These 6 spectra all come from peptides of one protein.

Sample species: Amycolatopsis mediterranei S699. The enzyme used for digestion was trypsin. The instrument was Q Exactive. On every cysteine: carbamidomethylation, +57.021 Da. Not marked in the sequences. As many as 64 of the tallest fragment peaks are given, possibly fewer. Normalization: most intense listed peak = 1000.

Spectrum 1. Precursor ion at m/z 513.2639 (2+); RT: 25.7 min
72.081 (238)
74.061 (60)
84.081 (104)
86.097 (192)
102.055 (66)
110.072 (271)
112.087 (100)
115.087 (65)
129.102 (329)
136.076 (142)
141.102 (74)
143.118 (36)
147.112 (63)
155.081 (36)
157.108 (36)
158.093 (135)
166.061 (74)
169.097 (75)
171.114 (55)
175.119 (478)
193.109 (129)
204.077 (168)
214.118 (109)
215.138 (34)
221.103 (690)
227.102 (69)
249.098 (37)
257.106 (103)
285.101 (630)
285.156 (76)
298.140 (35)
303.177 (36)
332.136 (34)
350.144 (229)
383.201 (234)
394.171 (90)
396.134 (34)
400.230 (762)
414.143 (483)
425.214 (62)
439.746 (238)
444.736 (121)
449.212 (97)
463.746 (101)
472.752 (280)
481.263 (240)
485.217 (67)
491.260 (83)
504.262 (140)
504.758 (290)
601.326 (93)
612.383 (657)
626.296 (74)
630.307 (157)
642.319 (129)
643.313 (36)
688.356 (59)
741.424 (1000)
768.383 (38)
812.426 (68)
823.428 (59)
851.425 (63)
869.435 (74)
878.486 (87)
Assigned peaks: {"72.08": "immonium V", "86.10": "immonium L/I", "102.06": "immonium E", "110.07": "immonium H", "112.09": "immonium R-NH3", "155.08": "internal-PG", "157.11": "y1-H2O", "158.09": "y1-NH3", "175.12": "y1", "221.10": "b2-CH4SO", "257.11": "b4++", "285.10": "b2", "303.18": "y3", "350.14": "b3-CH4SO", "383.20": "y4-NH3", "396.13": "b3-H2O", "400.23": "y4", "414.14": "b3", "439.75": "y8++", "449.21": "b4-CH4SO", "481.26": "prec-CH4SO++", "504.26": "prec-H2O++", "612.38": "y6", "626.30": "b5", "741.42": "y7", "878.49": "y8"}
What it could be:
* M[Oxidation]HEVIPGAR: 99%

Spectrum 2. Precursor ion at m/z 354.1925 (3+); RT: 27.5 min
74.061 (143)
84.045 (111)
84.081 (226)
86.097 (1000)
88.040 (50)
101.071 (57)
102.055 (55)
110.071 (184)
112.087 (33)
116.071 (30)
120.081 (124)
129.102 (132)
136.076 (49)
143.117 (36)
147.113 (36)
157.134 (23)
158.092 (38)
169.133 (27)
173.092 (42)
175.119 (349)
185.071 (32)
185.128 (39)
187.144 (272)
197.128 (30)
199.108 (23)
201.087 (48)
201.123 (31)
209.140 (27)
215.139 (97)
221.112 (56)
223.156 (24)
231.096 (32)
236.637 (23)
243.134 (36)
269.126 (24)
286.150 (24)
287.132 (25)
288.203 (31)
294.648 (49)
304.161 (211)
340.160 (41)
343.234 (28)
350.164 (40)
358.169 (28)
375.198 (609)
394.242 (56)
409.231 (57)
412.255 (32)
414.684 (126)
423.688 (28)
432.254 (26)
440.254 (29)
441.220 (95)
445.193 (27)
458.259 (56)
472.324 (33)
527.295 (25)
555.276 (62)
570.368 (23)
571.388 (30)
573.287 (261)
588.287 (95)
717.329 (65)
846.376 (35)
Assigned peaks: {"74.06": "immonium T", "84.05": "immonium E-H2O", "84.08": "immonium K-NH3", "86.10": "immonium L/I", "88.04": "immonium D", "102.06": "immonium E", "112.09": "immonium R-NH3", "157.13": "internal-IA-CO", "158.09": "y1-NH3", "173.09": "internal-AE-CO", "175.12": "y1", "185.13": "internal-IA", "201.09": "internal-AE", "286.15": "y2-H2O", "287.13": "y2-NH3", "304.16": "y2", "343.23": "b3", "358.17": "y3-NH3", "375.20": "y3", "440.25": "b4-H2O", "445.19": "internal-TLDD", "458.26": "b4", "555.28": "b5-H2O", "573.29": "b5"}
What it could be:
* KTLDDIAER: 99%
Further peaks fit a co-eluting peptide: TLEEFHER (3+), giving b2 215.14, y3 441.22, y4 588.29, y5 717.33, y6 846.38

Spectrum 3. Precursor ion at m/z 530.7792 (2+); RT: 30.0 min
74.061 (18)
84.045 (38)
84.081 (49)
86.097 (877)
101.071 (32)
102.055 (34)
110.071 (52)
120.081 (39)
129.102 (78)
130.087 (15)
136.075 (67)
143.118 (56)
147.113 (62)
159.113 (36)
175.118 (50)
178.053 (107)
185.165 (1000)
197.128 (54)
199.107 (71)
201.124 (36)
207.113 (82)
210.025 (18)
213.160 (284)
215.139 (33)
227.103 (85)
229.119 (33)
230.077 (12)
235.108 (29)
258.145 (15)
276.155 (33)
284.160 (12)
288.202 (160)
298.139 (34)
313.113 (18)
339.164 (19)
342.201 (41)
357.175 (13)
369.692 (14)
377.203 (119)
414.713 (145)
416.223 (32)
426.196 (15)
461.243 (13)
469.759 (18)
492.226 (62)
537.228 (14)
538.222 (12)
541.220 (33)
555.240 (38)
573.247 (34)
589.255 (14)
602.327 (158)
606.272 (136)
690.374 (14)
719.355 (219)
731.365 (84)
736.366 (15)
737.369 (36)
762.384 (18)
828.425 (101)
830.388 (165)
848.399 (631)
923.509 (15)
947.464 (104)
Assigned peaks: {"74.06": "immonium T", "84.05": "immonium E-H2O", "84.08": "immonium K-NH3", "86.10": "immonium L/I", "102.06": "immonium E", "129.10": "y1-H2O", "130.09": "y1-NH3", "147.11": "y1", "185.17": "a2", "201.12": "internal-VE-CO", "213.16": "b2", "229.12": "internal-VE", "230.08": "internal-ND", "258.15": "y2-H2O", "276.16": "y2", "339.16": "internal-ELN-H2O", "342.20": "b3", "357.18": "internal-ELN", "377.20": "y3", "492.23": "y4", "606.27": "y5", "719.36": "y6", "830.39": "y7-H2O", "848.40": "y7", "947.46": "y8"}
What it could be:
* LVELNDTEK: 99%

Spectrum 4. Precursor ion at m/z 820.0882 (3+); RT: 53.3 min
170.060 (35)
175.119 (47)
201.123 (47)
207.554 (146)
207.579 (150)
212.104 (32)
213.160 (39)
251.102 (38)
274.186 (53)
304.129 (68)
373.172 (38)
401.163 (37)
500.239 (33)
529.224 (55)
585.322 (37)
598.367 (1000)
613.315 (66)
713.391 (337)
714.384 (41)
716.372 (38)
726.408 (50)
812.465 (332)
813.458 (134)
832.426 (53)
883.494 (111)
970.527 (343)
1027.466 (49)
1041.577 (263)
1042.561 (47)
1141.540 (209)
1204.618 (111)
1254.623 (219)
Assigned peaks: {"175.12": "y1", "201.12": "a2", "213.16": "internal-VL", "274.19": "y2", "373.17": "a4", "401.16": "b4", "500.24": "b5", "585.32": "a6", "598.37": "y5", "613.32": "b6", "713.39": "y6", "716.37": "y13++", "726.41": "b7", "812.47": "y7", "883.49": "y8", "970.53": "y9", "1041.58": "y10", "1141.54": "b11", "1204.62": "y11", "1254.62": "b12"}
What it could be:
* VEGDVLLDGENIYASAVDPVQVR: 99%

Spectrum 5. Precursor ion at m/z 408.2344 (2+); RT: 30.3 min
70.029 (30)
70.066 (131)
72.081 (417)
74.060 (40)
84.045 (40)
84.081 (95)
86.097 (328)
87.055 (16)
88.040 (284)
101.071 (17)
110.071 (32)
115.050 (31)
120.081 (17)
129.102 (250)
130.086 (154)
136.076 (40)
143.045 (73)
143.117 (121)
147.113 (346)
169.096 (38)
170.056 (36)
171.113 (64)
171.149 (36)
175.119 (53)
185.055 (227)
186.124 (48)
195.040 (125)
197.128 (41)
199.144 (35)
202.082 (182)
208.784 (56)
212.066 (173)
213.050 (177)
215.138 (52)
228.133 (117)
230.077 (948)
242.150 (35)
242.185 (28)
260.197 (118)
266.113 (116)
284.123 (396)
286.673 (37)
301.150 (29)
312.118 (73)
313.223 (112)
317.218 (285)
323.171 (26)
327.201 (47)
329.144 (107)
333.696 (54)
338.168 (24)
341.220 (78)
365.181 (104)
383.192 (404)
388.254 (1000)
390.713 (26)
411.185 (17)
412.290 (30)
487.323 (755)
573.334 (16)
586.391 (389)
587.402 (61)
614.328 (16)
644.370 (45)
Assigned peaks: {"72.08": "immonium V", "84.08": "immonium K-NH3", "86.10": "immonium L/I", "87.06": "immonium N", "88.04": "a1", "129.10": "y1-H2O", "130.09": "y1-NH3", "143.12": "internal-VA-CO", "147.11": "y1", "171.11": "internal-VA", "171.15": "internal-VV-CO", "199.14": "internal-VV", "202.08": "a2", "212.07": "b2-H2O", "213.05": "b2-NH3", "228.13": "internal-VAG", "230.08": "b2", "242.15": "internal-AGL", "242.19": "y2-H2O", "260.20": "y2", "301.15": "a3", "312.12": "b3-NH3", "317.22": "y3", "327.20": "internal-VVAG", "329.14": "b3", "341.22": "internal-VAGL", "388.25": "y4", "411.19": "b4-NH3", "487.32": "y5", "586.39": "y6"}
What it could be:
* DNVVAGLK: 99%

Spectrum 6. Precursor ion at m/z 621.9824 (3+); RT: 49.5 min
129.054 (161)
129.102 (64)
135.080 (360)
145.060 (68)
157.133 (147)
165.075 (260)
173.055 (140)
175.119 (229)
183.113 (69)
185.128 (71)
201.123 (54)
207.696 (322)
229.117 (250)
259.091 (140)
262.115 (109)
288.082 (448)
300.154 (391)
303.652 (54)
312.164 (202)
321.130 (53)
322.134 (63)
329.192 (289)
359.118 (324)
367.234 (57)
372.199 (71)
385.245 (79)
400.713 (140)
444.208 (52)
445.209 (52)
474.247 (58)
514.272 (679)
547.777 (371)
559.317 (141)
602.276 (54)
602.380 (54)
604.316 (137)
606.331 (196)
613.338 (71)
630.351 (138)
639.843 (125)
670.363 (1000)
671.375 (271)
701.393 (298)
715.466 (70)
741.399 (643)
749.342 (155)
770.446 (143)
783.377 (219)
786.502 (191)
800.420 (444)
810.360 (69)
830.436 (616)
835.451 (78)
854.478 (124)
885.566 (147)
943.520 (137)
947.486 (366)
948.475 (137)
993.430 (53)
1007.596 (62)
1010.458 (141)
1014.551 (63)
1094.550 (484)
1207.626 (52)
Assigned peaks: {"175.12": "y1", "312.16": "y3-NH3", "329.19": "y3", "514.27": "y5", "602.28": "b6", "613.34": "y6", "670.36": "y7", "741.40": "y8", "749.34": "b7", "854.48": "y9", "993.43": "b9-NH3", "1010.46": "b9"}
What it could be:
* VSDQTAFFNLAGVGQPGR: 99%

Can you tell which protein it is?
Phosphate ABC transporter ATPase (RAM_46180, A0A9R0P7E6).

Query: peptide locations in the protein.
MHEVIPGAR (53-61), VEGDVLLDGENIYASAVDPVQVR (62-84), DNVVAGLK (104-111), KTLDDIAER (119-127), VSDQTAFFNLAGVGQPGR (213-230), LVELNDTEK (231-239).

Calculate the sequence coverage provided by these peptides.
The peptides cover 76 of the 258 residues, i.e. 29%.